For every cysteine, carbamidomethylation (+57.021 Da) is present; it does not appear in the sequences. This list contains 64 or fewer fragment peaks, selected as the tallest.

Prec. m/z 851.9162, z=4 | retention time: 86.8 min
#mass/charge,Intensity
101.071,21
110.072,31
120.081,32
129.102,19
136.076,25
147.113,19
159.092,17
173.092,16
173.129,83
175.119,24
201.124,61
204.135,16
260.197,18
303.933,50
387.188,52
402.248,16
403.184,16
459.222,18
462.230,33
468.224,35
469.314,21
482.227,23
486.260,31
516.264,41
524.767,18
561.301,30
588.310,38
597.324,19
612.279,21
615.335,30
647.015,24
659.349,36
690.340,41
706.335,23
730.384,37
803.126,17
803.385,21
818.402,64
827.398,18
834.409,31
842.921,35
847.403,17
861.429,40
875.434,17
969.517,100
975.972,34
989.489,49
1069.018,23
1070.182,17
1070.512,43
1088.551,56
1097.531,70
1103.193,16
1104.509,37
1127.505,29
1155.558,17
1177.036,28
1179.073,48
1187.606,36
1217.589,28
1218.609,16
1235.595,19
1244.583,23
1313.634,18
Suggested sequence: VPHYDVHSLYGWSQTRPTYEAVQEVTGER, probable, 90%
PTMs: none | Error: +4.0 ppm | Explained intensity: 36% | Cleavages seen: 13 of 28 | Organism: Mus musculus | Residues whose order the peaks leave open: V1-P2, H3-D5, V6-S8, S13-A21, T26-E28
Identified fragments:
Imm-Q: 101.071
Imm-H: 110.072
Imm-Y: 136.076
Imm-W: 159.092
y1: 175.119
internal-EVTG: 387.188
b8-H2O 2+: 459.222
y4: 462.230
b8 2+: 468.224
b9 2+: 524.767
y5: 561.301
b5: 612.279
y6: 690.340
y7: 818.402
parent-H2O 4+: 847.403
y17 2+: 975.972
y18 2+: 1069.018
y27 3+: 1070.182
y27 3+ isotope: 1070.512
y19 2+: 1097.531
y20 2+: 1179.073
y21 2+: 1235.595
b21 2+: 1244.583

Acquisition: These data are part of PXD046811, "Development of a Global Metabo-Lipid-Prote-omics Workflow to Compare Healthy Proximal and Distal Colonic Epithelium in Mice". The material is from Mus musculus. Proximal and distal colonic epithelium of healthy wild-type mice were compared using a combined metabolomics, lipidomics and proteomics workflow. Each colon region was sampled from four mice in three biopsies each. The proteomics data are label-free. Sample conditions: genotype: wild type; health: healthy. Protein digestion was performed with trypsin. Run on Q Exactive HF-X, fragmented with HCD.